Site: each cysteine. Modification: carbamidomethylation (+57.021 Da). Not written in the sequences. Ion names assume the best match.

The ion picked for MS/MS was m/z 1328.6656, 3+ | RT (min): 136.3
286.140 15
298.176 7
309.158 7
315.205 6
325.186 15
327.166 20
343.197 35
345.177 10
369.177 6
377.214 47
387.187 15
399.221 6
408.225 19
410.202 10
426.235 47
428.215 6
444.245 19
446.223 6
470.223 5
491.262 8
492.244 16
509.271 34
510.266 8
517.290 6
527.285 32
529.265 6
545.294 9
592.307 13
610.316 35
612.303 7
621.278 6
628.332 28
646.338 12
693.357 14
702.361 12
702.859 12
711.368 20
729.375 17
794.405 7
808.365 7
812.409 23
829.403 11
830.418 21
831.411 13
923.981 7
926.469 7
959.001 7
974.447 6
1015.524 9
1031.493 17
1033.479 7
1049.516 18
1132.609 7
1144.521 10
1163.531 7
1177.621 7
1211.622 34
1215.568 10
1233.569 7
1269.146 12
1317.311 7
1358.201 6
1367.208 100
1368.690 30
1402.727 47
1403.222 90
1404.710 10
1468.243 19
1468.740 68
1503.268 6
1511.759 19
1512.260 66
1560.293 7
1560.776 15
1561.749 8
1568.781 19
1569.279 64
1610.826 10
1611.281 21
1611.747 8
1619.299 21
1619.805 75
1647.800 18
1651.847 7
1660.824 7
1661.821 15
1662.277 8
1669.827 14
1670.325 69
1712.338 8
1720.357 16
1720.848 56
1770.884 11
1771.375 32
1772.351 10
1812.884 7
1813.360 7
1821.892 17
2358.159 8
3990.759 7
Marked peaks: 377.214 y3 +TTR, 492.244 y4 +D, 621.278 y5 +E, 1177.621 y10, 702.361 y12²⁺ +PE, 959.001 y17²⁺, 1132.609 y20²⁺ +SFL, 1211.622 y22²⁺ +SA, 1269.146 y23²⁺ +D, 1367.208 y25²⁺ +PV, 1402.727 y26²⁺ +A, 1468.243 y27²⁺ +M, 1511.759 y28²⁺ +S, 1568.781 y29²⁺ +N, 1619.299 y30²⁺ +T, 1669.827 y31²⁺ +T, 1720.357 y32²⁺ +T, 1770.884 y33²⁺ +T, 343.197 b4, 444.245 b5 +T, 545.294 b6 +T, 646.338 b7 +T, 1049.516 b11, 693.357 y12-H2O²⁺, 1358.201 y25-H2O²⁺, 1503.268 y28-NH3²⁺, 1660.824 y31-H2O²⁺, 1812.884 y34-NH3²⁺, 325.186 b4-H2O, 426.235 b5-H2O, 527.285 b6-H2O, 628.332 b7-H2O, 729.375 b8-H2O, 830.418 b9-H2O, 1031.493 b11-H2O, 1163.531 b12-NH3, 1233.569 b13-H2O, 315.205 a4, 470.223 internal PVDSA, 702.859 y12²⁺ 13C, 1403.222 y26²⁺ 13C, 1512.260 y28²⁺ 13C, 1569.279 y29²⁺ 13C, 1619.805 y30²⁺ 13C, 1720.848 y32²⁺ 13C, 1771.375 y33²⁺ 13C
Peptide: AAVTTTTTTNSMAPVDSASFLATVLEPERTVSLEDTTR
Certainty: 99%
Not ruled out: none
Chemical formula: C168H279N45O64S
Precursor error: +1.7 ppm
Matched intensity: 61%
Bond coverage: 19 of 37
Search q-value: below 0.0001
Protein's organism: Leishmania tarentolae
Precursor neutral mass: 3982.975 Da

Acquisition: Organisms in this study: Leishmania tarentolae and Trypanosoma cruzi cruzi. Proteolysis: trypsin. The measurements used Q Exactive as the mass spectrometer and HCD for fragmentation.